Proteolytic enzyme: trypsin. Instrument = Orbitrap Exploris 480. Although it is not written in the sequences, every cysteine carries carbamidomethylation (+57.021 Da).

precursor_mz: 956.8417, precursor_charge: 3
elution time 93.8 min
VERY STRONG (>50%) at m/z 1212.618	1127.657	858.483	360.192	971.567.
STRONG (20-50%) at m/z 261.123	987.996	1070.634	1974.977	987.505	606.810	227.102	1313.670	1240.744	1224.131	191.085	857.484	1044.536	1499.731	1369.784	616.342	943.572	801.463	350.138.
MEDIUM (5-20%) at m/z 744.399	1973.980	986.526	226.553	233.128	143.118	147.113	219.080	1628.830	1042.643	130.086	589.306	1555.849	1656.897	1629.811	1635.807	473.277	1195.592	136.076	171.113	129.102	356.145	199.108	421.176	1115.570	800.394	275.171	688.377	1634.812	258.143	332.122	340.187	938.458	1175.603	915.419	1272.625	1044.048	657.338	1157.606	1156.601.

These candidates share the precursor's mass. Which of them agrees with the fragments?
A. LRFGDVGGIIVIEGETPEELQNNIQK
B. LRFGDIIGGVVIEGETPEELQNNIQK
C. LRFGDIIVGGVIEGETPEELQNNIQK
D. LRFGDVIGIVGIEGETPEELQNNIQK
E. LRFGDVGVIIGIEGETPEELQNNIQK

D, that is, LRFGDVIGIVGIEGETPEELQNNIQK.

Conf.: near certain, 99%
Peak annotations: y1-H2O 129.102 | y1-NH3 130.086 | int(IG-CO) 143.118 | y1 147.113 | int(IG) 171.113 | int(TP) 199.108 | int(PE) 227.102 | y2-NH3 258.143 | y2 275.171 | int(PEE) 356.145 | b5 589.306 | y10(2+) 606.810 | y5 616.342 | y11(2+) 657.338 | b6 688.377 | y6 744.399 | b7 801.463 | y7 857.484 | b8 858.483 | a9 943.572 | b9 971.567 | y8 986.526 | a10 1042.643 | b10 1070.634 | y9 1115.570 | b11 1127.657 | b22-NH3(2+) 1175.603 | y10-NH3 1195.592 | y10 1212.618 | b12 1240.744 | y11 1313.670 | b13 1369.784 | y13 1499.731 | b15 1555.849 | b16 1656.897
Probable second peptide in the scan: TTM[+15.9949]APYVLPEISYIDKLDYTQNFK, charge 3, m/z 956.14; its peaks: b3 350.138 | b4 421.176 | y6 800.394 | y7 915.419 | y9 1156.601 | y13 1634.812 | y16 1973.980